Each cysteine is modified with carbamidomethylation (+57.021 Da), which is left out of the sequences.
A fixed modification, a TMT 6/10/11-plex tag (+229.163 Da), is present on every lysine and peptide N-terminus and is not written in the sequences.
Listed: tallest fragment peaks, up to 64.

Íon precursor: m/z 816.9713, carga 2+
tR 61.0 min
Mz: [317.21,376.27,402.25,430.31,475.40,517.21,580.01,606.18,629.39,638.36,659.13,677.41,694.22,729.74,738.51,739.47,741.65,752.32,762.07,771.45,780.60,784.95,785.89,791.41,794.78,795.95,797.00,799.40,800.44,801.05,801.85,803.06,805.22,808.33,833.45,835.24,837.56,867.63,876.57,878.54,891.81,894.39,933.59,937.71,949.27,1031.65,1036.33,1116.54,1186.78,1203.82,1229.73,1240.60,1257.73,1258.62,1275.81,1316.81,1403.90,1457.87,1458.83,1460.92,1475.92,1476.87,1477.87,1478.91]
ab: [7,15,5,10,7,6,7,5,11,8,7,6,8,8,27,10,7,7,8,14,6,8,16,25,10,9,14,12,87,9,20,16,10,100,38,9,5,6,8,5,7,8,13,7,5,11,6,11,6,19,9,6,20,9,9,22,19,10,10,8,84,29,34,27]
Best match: SLSCRPPMVK (confidence 0.99)
Mods: only the fixed ones
Error: +1.4 ppm
Share of listed intensity explained: 40%
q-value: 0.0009
Precursor neutral mass: 1631.928 Da
Peaks accounted for:
b1 317.21
y1 376.27
a2 402.25
b2 430.31
y2 475.40
b3 517.21
y3 606.18
b9 2+ 629.39
b4 677.41
y5 800.44
precursor-H2O 2+ 808.33
b5 833.45
y7 1116.54
y8-NH3 1186.78
y8 1203.82
b9-NH3 1240.60
b9 1257.73
b9 iso1 1258.62
y9 1316.81

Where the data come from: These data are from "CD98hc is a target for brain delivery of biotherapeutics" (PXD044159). The sample material stems from Homo sapiens. Proteolysis was carried out with trypsin. Recorded with CID fragmentation (instrument: Orbitrap Fusion). Expect fragment mass errors of up to 0.5 m/z.